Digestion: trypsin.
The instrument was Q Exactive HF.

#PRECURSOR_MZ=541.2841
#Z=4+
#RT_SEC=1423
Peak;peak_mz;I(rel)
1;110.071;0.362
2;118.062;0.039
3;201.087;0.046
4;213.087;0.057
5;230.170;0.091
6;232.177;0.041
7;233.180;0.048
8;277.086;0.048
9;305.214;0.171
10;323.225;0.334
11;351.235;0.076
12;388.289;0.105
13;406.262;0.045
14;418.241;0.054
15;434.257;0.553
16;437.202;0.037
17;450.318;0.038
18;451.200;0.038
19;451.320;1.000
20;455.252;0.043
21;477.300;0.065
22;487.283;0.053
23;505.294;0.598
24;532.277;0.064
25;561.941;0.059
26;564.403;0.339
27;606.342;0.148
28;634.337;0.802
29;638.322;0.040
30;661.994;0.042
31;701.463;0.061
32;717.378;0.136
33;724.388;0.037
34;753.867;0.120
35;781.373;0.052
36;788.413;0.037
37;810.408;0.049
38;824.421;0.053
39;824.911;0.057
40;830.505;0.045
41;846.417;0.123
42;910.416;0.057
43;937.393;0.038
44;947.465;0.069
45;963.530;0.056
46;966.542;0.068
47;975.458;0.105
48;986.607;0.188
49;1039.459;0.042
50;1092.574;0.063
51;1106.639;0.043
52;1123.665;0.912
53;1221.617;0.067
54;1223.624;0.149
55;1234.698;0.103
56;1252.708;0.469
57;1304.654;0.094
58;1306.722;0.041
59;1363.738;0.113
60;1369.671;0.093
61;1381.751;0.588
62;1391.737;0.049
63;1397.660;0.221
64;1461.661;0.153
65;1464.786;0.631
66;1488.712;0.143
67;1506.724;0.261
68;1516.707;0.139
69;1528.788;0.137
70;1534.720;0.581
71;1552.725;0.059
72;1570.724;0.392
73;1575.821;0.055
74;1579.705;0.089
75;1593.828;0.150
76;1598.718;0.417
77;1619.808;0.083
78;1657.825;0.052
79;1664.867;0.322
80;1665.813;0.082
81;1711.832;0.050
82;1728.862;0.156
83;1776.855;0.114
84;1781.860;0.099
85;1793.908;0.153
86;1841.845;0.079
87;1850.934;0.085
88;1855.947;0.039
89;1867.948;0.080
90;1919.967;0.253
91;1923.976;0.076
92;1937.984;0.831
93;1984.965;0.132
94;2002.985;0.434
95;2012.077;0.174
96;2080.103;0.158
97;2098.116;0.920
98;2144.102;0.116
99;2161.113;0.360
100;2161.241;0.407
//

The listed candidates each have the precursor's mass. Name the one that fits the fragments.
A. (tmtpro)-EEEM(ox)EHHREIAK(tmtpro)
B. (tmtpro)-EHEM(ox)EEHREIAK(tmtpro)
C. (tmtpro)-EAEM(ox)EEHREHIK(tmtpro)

(tmtpro)-EAEM(ox)EEHREHIK(tmtpro) (C). b and y ion matches: 4 for A, 4 for B and 21 for C.

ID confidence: 0.99
Labelled peaks: immonium H 110.071 | int AE 201.087 | int EM(ox) 277.086 | tag ion 305.214 | y3^2 351.235 | a1 406.262 | y7^3 418.241 | b1 434.257 | y1 451.320 | a2 477.300 | b2-H2O 487.283 | b2 505.294 | y2 564.403 | a3 606.342 | b3 634.337 | y3 701.463 | b4-CH4SO 717.378 | b4 781.373 | y4 830.505 | b5-CH4SO 846.417 | b5 910.416 | b6-CH4SO 975.458 | y5 986.607 | b6 1039.459 | y6-NH3 1106.639 | y6 1123.665 | y7-H2O 1234.698 | y7 1252.708 | y8-H2O 1363.738 | y8 1381.751 | b9-CH4SO 1397.660 | b9 1461.661 | y9-CH4SO 1464.786 | y9 1528.788 | b10-CH4SO 1534.720 | a10 1570.724 | y10-CH4SO 1593.828 | b10 1598.718 | y10 1657.825 | y11-CH4SO 1664.867 | y11 1728.862